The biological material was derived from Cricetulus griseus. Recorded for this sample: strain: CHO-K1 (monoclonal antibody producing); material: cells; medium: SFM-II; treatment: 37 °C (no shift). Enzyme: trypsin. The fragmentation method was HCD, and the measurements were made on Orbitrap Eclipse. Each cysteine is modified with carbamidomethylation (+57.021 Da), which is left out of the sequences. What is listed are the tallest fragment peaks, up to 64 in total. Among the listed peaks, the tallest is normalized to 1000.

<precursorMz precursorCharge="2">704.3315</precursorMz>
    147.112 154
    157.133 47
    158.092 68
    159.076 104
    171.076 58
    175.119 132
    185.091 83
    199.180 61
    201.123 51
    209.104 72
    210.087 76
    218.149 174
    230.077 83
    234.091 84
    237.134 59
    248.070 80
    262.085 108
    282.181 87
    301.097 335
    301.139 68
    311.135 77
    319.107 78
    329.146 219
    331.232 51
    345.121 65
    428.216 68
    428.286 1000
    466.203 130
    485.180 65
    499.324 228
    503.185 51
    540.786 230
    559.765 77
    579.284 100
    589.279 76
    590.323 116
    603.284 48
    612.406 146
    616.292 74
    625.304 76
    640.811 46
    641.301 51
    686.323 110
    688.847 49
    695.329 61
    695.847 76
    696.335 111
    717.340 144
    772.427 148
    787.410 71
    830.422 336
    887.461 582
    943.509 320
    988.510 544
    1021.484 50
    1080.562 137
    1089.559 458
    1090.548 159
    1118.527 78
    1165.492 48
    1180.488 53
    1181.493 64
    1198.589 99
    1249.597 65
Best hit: ASCTTDCLAPLAK (confident, 99%)
Modifications: only the fixed ones
Mass error: -3.5 ppm
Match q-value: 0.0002
Species: Cricetulus griseus
Residues the ladder does not order: A1-S2, D6-C7
Labelled peaks:
147.112: y1
218.149: y2
331.232: y3
428.286: y4
499.324: y5
612.406: y6
887.461: y8
988.510: y9
1089.559: y10
1249.597: y11
625.304: y11^2+
159.076: b2
319.107: b3
201.123: y2-NH3
616.292: y11-H2O^2+
301.097: b3-H2O
503.185: b5-H2O
695.329: parent-H2O^2+
234.091: int CT-CO
248.070: int SC
262.085: int CT
282.181: int LAP